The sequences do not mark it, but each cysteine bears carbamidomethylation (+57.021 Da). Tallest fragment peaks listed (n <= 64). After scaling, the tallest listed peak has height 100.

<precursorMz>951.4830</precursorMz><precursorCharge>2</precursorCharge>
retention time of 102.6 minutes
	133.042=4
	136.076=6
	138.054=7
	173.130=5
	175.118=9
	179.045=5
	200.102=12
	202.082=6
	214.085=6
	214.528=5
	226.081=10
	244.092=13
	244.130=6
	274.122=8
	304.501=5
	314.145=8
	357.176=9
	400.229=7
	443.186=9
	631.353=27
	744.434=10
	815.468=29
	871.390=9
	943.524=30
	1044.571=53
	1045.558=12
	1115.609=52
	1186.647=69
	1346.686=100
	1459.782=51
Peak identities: 175.118 is y1; 631.353 is y5; 744.434 is y6; 815.468 is y7; 943.524 is y8; 1044.571 is y9; 1115.609 is y10; 1186.647 is y11; 1346.686 is y12; 1459.782 is y13; 200.102 is b2; 314.145 is b3; 443.186 is b4; 226.081 is int(NE-H2O); 244.092 is int(NE); 244.130 is int(AAT); 274.122 is int(LC); 357.176 is int(NEL); 133.042 is immonium C(cam)
Leading candidate: AQNELCAATQALSQQLR (99%)
Modifications: only the fixed ones
Molecular formula: C77H132N26O28S
Monoisotopic mass: 1900.9425 Da
Share of listed intensity explained: 87%
Bonds covered: 12 of 16

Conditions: Organism of origin: Mytilus edulis. Proteolysis was carried out with trypsin. Spectrometer: Q Exactive.